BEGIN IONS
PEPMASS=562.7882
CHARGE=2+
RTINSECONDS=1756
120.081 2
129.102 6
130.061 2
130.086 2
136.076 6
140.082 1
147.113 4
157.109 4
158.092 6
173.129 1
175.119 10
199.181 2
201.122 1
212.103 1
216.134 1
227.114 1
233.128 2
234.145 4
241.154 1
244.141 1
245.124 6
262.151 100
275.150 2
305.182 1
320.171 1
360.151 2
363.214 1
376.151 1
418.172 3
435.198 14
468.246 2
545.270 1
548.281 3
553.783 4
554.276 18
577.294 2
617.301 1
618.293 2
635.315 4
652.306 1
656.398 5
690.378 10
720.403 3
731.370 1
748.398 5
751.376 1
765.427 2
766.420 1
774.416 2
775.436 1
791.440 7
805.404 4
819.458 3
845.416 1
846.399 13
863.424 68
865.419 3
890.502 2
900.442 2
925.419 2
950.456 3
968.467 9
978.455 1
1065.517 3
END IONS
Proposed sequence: RYDLSLDSR (confidence 99%)
Theoretical neutral mass: 1123.5622 Da; Intensity explained: 80%; Precursor neutral mass: 1123.562 Da; Order not fixed by the main ion series: none
Peaks accounted for:
imm Y 136.08
y(1)-H2O 157.11
y(1)-NH3 158.09
int LS-CO 173.13
y(1) 175.12
int LS 201.12
y(2)-H2O 244.14
y(2)-NH3 245.12
y(2) 262.15
b(2) 320.17
y(3)-NH3 360.15
b(3)-NH3 418.17
b(3) 435.20
b(4) 548.28
parent-H2O++ 553.78
parent-NH3++ 554.28
y(5) 577.29
b(5)-H2O 617.30
b(5)-NH3 618.29
b(5) 635.32
y(6) 690.38
a(6) 720.40
b(6)-NH3 731.37
b(6) 748.40
y(7) 805.40
b(7)-H2O 845.42
b(7)-NH3 846.40
b(7) 863.42
b(8) 950.46
y(8) 968.47

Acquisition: The sample: organism: Metallosphaera javensis and Candidatus Micrarchaeota ARM-1; material: whole cells; treatment: co-culture with symbiont ARM-1. Enzymatic digestion was performed using trypsin. Spectra from Orbitrap Exploris 480, fragmentation method HCD.